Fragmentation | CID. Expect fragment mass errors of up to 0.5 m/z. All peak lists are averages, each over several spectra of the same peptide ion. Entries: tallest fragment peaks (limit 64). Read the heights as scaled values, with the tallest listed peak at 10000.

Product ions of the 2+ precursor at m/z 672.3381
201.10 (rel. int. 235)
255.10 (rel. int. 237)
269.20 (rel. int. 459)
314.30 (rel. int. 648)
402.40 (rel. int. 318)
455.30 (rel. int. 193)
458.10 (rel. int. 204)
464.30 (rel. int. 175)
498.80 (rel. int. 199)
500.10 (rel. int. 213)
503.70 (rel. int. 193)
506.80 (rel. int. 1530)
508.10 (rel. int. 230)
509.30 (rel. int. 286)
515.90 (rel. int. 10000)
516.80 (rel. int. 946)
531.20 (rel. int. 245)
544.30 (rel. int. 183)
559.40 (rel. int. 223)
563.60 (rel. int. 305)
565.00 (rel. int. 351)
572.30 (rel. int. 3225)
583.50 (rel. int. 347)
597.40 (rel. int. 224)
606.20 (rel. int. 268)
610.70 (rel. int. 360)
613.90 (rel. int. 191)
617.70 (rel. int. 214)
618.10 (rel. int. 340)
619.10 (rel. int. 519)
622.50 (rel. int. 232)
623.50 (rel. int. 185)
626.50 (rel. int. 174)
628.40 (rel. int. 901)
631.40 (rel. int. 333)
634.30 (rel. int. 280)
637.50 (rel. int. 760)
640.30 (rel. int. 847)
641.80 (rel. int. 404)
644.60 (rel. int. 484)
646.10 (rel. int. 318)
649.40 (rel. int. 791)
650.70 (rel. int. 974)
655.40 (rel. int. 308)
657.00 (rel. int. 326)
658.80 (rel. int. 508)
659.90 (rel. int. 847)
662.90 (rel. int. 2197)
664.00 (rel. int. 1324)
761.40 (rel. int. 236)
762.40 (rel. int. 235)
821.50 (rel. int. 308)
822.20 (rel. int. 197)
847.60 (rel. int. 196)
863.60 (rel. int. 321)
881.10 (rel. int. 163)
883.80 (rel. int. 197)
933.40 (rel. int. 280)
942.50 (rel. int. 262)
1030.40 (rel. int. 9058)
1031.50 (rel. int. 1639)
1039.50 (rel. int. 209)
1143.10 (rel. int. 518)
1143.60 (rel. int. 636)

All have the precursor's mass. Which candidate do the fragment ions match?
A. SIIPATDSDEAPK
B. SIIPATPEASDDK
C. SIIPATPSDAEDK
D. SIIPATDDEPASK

Answer: D
In terms of matched b and y ions, the counts are 12 for A, 12 for B, 11 for C and 15 for D.

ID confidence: 99%
Fragment assignments:
515.90,y10 2+
1030.40,y10
572.30,y11 2+
1031.50,y10 iso1
506.80,y10-H2O 2+
628.40,y6-H2O
314.30,b3
1143.60,y11
583.50,b6
402.40,y4
933.40,y9
942.50,b9
531.20,y5
761.40,y7
201.10,b2
1039.50,b10
464.30,b5-H2O